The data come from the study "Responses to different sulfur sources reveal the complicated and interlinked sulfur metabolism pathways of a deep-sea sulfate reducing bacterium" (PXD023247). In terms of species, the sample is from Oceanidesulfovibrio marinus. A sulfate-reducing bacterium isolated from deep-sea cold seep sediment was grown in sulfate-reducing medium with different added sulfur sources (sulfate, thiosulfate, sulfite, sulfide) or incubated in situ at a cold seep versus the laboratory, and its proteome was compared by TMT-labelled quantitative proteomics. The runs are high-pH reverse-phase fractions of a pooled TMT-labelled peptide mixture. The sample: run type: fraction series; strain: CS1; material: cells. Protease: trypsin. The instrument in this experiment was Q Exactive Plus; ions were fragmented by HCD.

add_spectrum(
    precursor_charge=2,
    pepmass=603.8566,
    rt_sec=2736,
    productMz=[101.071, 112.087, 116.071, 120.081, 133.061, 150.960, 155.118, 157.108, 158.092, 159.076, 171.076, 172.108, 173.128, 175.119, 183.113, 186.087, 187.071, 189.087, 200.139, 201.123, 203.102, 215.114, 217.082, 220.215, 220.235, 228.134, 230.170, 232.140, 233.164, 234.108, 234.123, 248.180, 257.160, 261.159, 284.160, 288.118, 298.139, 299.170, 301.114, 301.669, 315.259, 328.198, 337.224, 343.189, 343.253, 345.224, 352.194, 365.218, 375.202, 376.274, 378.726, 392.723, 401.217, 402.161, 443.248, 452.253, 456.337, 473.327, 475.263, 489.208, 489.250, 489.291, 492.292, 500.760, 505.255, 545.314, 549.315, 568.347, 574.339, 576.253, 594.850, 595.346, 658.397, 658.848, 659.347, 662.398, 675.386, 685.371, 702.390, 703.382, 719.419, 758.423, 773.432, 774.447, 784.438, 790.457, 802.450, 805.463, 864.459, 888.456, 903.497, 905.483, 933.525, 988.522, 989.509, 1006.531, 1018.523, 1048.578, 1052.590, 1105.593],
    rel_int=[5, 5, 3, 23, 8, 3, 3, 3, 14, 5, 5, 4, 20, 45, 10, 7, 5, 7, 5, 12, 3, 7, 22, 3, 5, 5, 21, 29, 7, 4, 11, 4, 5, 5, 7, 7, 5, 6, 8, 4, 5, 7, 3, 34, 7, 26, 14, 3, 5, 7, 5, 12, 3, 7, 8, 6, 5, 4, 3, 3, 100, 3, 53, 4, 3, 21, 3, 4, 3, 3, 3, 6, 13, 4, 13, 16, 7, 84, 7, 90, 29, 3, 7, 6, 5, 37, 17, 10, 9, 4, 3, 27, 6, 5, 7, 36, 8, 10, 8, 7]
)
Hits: {"(tmt)-LSDIFQVR": "very high, 99%"}
Mods: a TMT 6/10/11-plex tag on the N-terminus; Molecular formula: C52[13C]4H92N13[15N]O15; Precursor error: +1.3 ppm; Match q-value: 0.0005; Neutral mass: 1205.699 Da
Assigned peaks: immonium Q 101.071 | immonium R-NH3 112.087 | immonium F 120.081 | y1-H2O+ 157.108 | y1-NH3+ 158.092 | y1+ 175.119 | cleaved tag 230.170 | y2-NH3+ 257.160 | a1+ 315.259 | b1+ 343.253 | b3+ 545.314 | y4+ 549.315 | parent-H2O++ 594.850 | parent-NH3++ 595.346 | b4+ 658.397 | y5+ 662.398 | b5+ 805.463 | y7+ 864.459 | b6+ 933.525
Apparently also in the isolation window: (tmt)-GSDITVTDANLFLGR/3 at m/z 603.33, with y2+ 232.140 | y3+ 345.224 | b3+ 489.250 | y4+ 492.292 | b5+ 703.382 | y6+ 719.419 | y7+ 790.457 | b6+ 802.450 | b7+ 903.497 | y8+ 905.483 | y9+ 1006.531 | b8+ 1018.523 | y10+ 1105.593